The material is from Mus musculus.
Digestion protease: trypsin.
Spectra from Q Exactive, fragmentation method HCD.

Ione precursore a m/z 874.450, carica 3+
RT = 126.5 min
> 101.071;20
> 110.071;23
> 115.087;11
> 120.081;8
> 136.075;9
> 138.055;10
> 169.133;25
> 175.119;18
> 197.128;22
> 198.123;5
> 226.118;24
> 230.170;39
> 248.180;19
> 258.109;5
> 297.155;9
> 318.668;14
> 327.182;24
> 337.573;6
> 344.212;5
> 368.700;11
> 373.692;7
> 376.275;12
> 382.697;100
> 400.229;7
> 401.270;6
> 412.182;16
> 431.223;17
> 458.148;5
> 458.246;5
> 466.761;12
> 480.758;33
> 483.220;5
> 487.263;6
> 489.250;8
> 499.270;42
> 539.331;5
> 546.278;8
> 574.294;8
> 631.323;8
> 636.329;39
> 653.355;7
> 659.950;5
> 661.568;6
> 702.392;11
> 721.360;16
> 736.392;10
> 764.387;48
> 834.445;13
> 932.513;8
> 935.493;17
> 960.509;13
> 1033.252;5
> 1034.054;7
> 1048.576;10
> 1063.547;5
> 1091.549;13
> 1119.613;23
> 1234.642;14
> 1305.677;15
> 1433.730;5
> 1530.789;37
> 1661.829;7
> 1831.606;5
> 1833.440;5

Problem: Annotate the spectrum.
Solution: 175.119 is y1 +R; 400.229 is y3 +PQ; 487.263 is y4 +S; 574.294 is y5 +S; 721.360 is y6 +F; 834.445 is y7 +L; 935.493 is y8 +T; 1048.576 is y9 +L; 1119.613 is y10 +A; 1234.642 is y11 +D; 1305.677 is y12 +A; 1433.730 is y13 +Q; 1530.789 is y14 +P; 1661.829 is y15 +M; 499.270 is b3 +(tmt)-GPD; 636.329 is b4 +H; 318.668 is b4^2; 764.387 is b5 +Q; 382.697 is b5^2; 431.223 is b6^2 +P; 960.509 is b7 +V; 480.758 is b7^2; 1091.549 is b8 +M; 546.278 is b8^2; 373.692 is b5-18^2; 736.392 is a5; 932.513 is a7; 1063.547 is a8; 169.133 is int(PV-28); 197.128 is int(PV); 198.123 is int(QP-28); 226.118 is int(QP); 258.109 is int(ADA); 297.155 is int(PQA); 412.182 is int(PQAD); 483.220 is int(PQADA); 101.071 is immonium Q; 110.071 is immonium H; 120.081 is immonium F; 230.170 is whole tag

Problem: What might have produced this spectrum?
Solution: (tmt)-GPDHQPVMPQADALTLFSSPQR
Assignment confidence: 0.99

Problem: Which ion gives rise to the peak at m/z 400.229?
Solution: m/z 400.229 = y3; the last 3 residues (PQR), charge 1+.

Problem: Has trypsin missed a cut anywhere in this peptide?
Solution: It has none.